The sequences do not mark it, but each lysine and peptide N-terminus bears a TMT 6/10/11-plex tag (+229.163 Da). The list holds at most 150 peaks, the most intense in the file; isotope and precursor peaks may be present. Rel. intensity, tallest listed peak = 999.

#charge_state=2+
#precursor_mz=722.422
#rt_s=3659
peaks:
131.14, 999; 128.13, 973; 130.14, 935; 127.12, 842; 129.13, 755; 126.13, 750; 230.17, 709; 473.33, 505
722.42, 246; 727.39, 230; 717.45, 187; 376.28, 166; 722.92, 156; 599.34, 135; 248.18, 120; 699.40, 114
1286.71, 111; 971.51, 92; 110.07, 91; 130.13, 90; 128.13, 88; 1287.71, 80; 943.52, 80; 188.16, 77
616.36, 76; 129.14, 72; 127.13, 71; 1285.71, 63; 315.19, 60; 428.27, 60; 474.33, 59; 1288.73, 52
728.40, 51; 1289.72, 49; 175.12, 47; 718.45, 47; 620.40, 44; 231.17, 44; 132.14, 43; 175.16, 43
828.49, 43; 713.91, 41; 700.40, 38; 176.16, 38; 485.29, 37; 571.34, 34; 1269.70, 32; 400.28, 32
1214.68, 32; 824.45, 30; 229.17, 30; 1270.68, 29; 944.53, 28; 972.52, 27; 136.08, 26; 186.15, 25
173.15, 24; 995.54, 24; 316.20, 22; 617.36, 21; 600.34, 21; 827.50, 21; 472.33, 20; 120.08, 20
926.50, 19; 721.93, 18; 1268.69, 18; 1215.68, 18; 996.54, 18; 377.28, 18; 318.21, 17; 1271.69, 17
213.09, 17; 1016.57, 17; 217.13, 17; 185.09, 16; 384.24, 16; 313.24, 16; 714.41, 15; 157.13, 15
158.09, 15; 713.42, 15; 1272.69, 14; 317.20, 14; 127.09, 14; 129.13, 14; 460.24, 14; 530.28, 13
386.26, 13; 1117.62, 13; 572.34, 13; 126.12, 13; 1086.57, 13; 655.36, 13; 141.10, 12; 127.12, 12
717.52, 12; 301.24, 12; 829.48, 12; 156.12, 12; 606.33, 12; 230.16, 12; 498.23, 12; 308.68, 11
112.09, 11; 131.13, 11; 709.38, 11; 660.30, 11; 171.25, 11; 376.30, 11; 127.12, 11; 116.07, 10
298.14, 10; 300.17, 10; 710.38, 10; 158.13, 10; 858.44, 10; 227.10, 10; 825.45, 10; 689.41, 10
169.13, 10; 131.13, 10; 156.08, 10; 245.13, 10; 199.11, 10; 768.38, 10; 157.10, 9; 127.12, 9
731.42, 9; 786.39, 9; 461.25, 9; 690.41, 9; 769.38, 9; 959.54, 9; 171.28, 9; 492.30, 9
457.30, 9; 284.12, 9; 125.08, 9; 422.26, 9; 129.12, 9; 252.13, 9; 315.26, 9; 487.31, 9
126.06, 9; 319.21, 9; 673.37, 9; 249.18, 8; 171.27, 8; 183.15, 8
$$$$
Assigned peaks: immonium F 120.08 | reporter 126.12 | reporter 126.13 | reporter 127.12 | reporter 127.12 | reporter 127.12 | reporter 127.13 | reporter 128.13 | reporter 128.13 | reporter 129.13 | reporter 129.13 | reporter 129.14 | reporter 130.13 | reporter 130.14 | reporter 131.13 | reporter 131.14 | reporter iso1 132.14 | int PF-CO 217.13 | cleaved tag 230.17 | cleaved tag iso1 231.17 | int PF 245.13 | y1 376.28 | y1 iso1 377.28 | a2 400.28 | b2 428.27 | a3 457.30 | y2 473.33 | y2 iso1 474.33 | b3 485.29 | a4 571.34 | b4 599.34 | b4 iso1 600.34 | y3 620.40 | a5 699.40 | a5 iso1 700.40 | b5-H2O 709.38 | precursor-H2O(2+) 713.42 | precursor-NH3(2+) 713.91 | y4 717.45 | y4 iso1 718.45 | precursor(2+) 722.42 | precursor(2+) iso1 722.92 | b5 727.39 | b5 iso1 728.40 | b6 824.45 | b6 iso1 825.45 | y5-NH3 828.49 | a7 943.52 | a7 iso1 944.53 | b7 971.51 | b7 iso1 972.52 | y7 1016.57 | y8 1117.62
Proposed sequence: PTGNQPFPK [99%]
Calculated monoisotopic mass: 1442.8287 Da | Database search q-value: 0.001 | Organism: Homo sapiens | Neutral mass: 1442.829 Da | Order taken from the database: none

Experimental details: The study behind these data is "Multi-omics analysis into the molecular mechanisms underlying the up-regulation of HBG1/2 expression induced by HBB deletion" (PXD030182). The sample material stems from Homo sapiens. Sample details: strain: HUDEP2; material: cells; mixed conditions: wild type and HBB knockout. The digesting enzyme was trypsin. For these measurements the instrument was LTQ Orbitrap and fragmentation was done by HCD.